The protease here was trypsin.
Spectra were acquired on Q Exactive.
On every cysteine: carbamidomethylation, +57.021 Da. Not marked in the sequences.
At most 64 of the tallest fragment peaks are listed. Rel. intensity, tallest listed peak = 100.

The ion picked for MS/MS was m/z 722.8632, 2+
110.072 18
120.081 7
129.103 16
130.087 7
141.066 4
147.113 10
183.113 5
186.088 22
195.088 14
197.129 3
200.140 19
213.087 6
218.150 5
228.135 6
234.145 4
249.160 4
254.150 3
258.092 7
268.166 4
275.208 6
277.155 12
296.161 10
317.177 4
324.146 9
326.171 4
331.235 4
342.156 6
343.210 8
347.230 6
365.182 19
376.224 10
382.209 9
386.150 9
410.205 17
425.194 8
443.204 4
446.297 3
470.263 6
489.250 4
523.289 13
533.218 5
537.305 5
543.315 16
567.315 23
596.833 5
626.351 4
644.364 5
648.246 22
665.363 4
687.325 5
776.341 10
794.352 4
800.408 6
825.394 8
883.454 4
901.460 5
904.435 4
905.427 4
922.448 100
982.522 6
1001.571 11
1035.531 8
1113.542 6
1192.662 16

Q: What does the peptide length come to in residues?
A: Peptide length = 12 residues.

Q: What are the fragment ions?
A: 147.113 = y_1 | 275.208 = y_2 | 537.305 = y_4 | 665.363 = y_5 | 825.394 = y_6 | 922.448 = y_7 | 1035.531 = y_8 | 296.161 = b_3 | 410.205 = b_4 | 523.289 = b_5 | 129.103 = y_1-H2O | 130.087 = y_1-NH3 | 904.435 = y_7-H2O | 905.427 = y_7-NH3 | 197.129 = a_2 | 268.166 = a_3 | 382.209 = a_4 | 386.150 = int. PCQ | 533.218 = int. PCQF | 648.246 = int. PCQFD | 776.341 = int. PCQFDK | 120.081 = imm. F

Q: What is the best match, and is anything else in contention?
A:
- (-17.03)-QLANLPCQFDKK [90%]
Probably mixed in: HGFTPFITPDIAK/2 at m/z 722.39, with 195.088 = b_2 | 218.150 = y_2 | 331.235 = y_3 | 342.156 = b_3 | 443.204 = b_4 | 543.315 = y_5 | 644.364 = y_6 | 687.325 = b_6 | 800.408 = b_7 | 901.460 = b_8 | 1001.571 = y_9 | 1113.542 = b_10